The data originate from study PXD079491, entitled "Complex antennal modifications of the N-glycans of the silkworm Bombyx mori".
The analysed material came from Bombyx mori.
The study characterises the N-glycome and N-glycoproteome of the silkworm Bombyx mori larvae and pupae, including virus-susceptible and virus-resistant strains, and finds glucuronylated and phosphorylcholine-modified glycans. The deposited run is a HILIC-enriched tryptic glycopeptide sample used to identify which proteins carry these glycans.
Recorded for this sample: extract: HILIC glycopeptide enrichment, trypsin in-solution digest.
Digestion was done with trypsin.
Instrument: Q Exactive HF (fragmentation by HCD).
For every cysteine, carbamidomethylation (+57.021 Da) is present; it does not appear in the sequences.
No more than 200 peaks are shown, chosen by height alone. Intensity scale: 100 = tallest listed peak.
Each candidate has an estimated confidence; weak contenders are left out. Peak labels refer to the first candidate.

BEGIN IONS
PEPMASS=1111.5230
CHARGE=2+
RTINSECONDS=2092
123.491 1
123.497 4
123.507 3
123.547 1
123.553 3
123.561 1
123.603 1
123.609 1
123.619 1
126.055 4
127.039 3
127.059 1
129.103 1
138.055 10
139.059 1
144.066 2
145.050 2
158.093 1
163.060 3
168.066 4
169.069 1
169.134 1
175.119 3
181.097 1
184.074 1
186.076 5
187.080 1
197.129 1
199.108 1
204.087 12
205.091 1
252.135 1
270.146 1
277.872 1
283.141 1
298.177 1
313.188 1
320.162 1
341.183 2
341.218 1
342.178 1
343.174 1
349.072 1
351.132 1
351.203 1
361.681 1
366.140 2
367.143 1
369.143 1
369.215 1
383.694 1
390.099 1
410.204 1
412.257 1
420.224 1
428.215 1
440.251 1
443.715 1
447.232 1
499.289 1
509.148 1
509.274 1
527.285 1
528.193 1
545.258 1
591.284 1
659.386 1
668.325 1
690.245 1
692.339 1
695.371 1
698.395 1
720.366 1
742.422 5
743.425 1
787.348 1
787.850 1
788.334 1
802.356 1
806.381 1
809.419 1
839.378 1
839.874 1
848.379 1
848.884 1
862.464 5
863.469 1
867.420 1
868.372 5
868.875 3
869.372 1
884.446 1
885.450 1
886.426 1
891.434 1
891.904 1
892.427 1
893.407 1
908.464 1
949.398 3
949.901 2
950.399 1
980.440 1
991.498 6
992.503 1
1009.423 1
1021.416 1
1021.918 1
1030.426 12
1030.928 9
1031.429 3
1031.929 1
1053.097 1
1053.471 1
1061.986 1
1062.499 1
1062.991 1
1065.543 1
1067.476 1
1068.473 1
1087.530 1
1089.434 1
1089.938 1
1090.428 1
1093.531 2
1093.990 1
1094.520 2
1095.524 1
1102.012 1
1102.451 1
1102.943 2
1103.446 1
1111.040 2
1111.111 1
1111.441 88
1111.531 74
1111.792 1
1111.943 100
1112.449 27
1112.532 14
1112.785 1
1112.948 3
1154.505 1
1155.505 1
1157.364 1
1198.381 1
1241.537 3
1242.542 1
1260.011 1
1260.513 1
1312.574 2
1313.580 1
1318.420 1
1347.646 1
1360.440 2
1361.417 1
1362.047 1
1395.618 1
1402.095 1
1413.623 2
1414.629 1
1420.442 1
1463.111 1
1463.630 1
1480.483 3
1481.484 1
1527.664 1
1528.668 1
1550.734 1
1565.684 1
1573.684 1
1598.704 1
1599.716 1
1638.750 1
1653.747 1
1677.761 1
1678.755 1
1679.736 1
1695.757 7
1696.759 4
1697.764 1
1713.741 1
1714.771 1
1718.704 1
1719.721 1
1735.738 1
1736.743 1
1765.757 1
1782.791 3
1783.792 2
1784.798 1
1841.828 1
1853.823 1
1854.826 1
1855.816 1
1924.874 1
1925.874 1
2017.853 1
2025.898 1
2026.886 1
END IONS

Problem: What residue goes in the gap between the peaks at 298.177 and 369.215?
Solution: Subtraction gives 71.038, which matches the residue mass of alanine (A) (71.037).

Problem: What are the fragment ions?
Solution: y19 = 1695.757, y19 13C = 1696.759, y20 = 1782.791, y14 = 1241.537, y1 = 175.119, y15 = 1312.574, internal PTAA = 341.183, y16 = 1413.623, y20 13C = 1783.792, b6 = 527.285, y17 = 1527.664, b5 = 440.251, y19²⁺ = 848.379, y13 = 1154.505, y21 = 1853.823, y12 = 1067.476, internal PTA = 270.146, y14 13C = 1242.542, b6-H2O = 509.274, y19 13C2 = 1697.764, y19²⁺ 13C = 848.884, y21 13C = 1854.826, y24²⁺ = 1061.986, y18 = 1598.704, b4 = 369.215, y15 13C = 1313.580, internal PTAAS = 428.215, y11 = 980.440, a2 = 169.134, internal PTA-H2O = 252.135, a5 = 412.257, b3 = 298.177, b2 = 197.129, y17 13C = 1528.668, y10 = 893.407, y7 = 591.284, y16 13C = 1414.629, y24-NH3²⁺ = 1053.471, y23 = 2025.898, y19-NH3²⁺ = 839.874, y20²⁺ = 891.904, y8 = 692.339, y13 13C = 1155.505, b4-H2O = 351.203, y18 13C = 1599.716, a6 = 499.289, y20 13C2 = 1784.798, y9 = 806.381, y20-NH3 = 1765.757, y19-H2O²⁺ = 839.378, a4 = 341.218, y22 = 1924.874, b9 = 809.419, y22 13C = 1925.874, internal PAN = 283.141, y12 13C = 1068.473, b8 = 695.371, y16-H2O = 1395.618, y5 = 447.232, y21 13C2 = 1855.816, y1-NH3 = 158.093, y23 13C = 2026.886

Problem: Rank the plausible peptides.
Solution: VPTAASPANTASSSSSNTGSGGGTR
P(correct): 99%

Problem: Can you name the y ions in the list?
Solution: y1, y5, y7, y8, y9, y10, y11, y12, y13, y14, y15, y16, y17, y18, y19, y20, y21, y22, y23 and y24.

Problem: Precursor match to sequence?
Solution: m/z (calc) = 1111.5176; error = +4.8 ppm.

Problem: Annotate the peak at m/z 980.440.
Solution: That peak, m/z 980.440, is y11: the last 11 residues (SSNTGSGGGTR), charge 1+.

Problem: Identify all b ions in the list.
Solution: b2, b3, b4, b5, b6, b8 and b9.